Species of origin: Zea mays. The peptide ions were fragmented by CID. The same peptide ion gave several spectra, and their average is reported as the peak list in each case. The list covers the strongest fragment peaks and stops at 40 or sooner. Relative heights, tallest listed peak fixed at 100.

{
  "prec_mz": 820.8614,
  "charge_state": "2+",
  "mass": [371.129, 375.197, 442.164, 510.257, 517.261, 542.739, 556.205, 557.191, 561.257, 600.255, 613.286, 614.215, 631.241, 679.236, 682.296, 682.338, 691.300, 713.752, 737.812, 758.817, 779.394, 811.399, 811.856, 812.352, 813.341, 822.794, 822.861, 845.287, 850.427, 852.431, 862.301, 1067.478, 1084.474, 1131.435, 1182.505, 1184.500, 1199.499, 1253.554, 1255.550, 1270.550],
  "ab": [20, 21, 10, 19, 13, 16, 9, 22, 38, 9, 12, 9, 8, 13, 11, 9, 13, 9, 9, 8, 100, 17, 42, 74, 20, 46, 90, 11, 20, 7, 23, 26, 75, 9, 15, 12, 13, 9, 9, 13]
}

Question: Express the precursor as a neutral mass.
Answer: Taking the proton mass 1.00728 off the m/z and then multiplying by 2 gives 1639.708 Da.

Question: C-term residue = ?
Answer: R = arginine.

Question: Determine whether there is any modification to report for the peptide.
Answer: Yes: carbamidomethylation on C7.

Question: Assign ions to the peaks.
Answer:
| m/z | ion |
|---|---|
| 371.129 | b3-NH3 |
| 442.164 | b4-NH3 |
| 510.257 | y4 |
| 556.205 | b5-H2O |
| 557.191 | b5-NH3 |
| 614.215 | b6-NH3 |
| 631.241 | b6 |
| 682.296 | y13-H2O(2+) |
| 682.338 | y6 |
| 691.300 | y13(2+) |
| 779.394 | y7 |
| 811.856 | precursor-H2O(2+) |
| 812.352 | precursor-H2O(2+)+i |
| 845.287 | b8-NH3 |
| 850.427 | y8 |
| 862.301 | b8 |
| 1067.478 | y10 |
| 1131.435 | b11 |
| 1182.505 | y11 |
| 1253.554 | y12 |

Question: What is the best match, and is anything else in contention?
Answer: QMQADGC[Carbamidomethyl]APTAATYR (very strong)

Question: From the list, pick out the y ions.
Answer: y4, y6, y7, y8, y10, y11, y12 and y13.

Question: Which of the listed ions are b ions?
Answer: b6, b8 and b11.

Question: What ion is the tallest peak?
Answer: m/z 779.394 is identified as y7, representing the last 7 residues (PTAATYR), charge 1+.

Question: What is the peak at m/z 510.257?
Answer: The m/z 510.257 peak is y4, meaning the last 4 residues (ATYR), charge 1+.